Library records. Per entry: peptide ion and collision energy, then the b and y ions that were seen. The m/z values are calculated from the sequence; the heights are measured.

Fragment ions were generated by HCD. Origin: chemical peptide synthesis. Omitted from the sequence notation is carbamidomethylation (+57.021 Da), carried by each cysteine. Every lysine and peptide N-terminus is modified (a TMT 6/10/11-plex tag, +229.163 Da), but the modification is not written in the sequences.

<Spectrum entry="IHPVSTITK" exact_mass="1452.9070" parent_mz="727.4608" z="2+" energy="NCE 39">
<moz>343.254 376.276 477.323 480.313 487.808 556.337 577.366 590.407 676.434 691.455 763.466 778.487 864.514 877.556 974.608 977.598 1111.667</moz>
<abundance>100 27 36 82 3 11 4 12 8 14 3 37 4 16 97 3 13</abundance>
<label>"b(1)" "y(1)" "y(2)" "b(2)" "y(7)²⁺" "y(8)²⁺" "b(3)" "y(3)" "b(4)" "y(4)" "b(5)" "y(5)" "b(6)" "y(6)" "y(7)" "b(7)" "y(8)"</label>
</Spectrum>

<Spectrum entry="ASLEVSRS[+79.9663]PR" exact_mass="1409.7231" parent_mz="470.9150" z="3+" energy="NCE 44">
<moz>175.119 272.172 301.207 388.239 486.787 501.323 630.366 729.434 816.466</moz>
<abundance>78 100 24 70 10 48 64 9 4</abundance>
<label>"y(1)" "y(2)" "b(1)" "b(2)" "b(7)²⁺" "b(3)" "b(4)" "b(5)" "b(6)"</label>
</Spectrum>

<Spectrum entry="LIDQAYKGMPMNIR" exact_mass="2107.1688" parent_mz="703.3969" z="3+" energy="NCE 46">
<moz>175.119 288.203 343.254 402.246 456.338 571.365 630.339 645.895 674.405 699.424 739.926 769.413 770.461 818.401 933.524 1338.722 1537.818</moz>
<abundance>65 13 83 8 27 100 37 19 35 49 11 9 37 33 19 9 7</abundance>
<label>"y(1)" "y(2)" "b(1)" "y(3)" "b(2)" "b(3)" "y(5)" "b(7)²⁺" "b(8)²⁺" "b(4)" "b(9)²⁺" "y(11)²⁺" "b(5)" "y(7)" "b(6)" "y(9)" "y(11)"</label>
</Spectrum>

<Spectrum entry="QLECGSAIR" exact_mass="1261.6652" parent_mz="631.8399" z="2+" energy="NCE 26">
<moz>175.119 288.203 358.229 359.240 453.229 471.313 503.294 600.355 663.324 760.386 792.367 817.408 904.440 905.451 975.477 1088.561</moz>
<abundance>100 6 66 10 4 23 11 65 59 13 29 13 26 75 71 80</abundance>
<label>"y(1)" "y(2)" "b(1)" "y(3)" "y(8)²⁺" "b(2)" "y(5)" "b(3)" "y(6)" "b(4)" "y(7)" "b(5)" "b(6)" "y(8)" "b(7)" "b(8)"</label>
</Spectrum>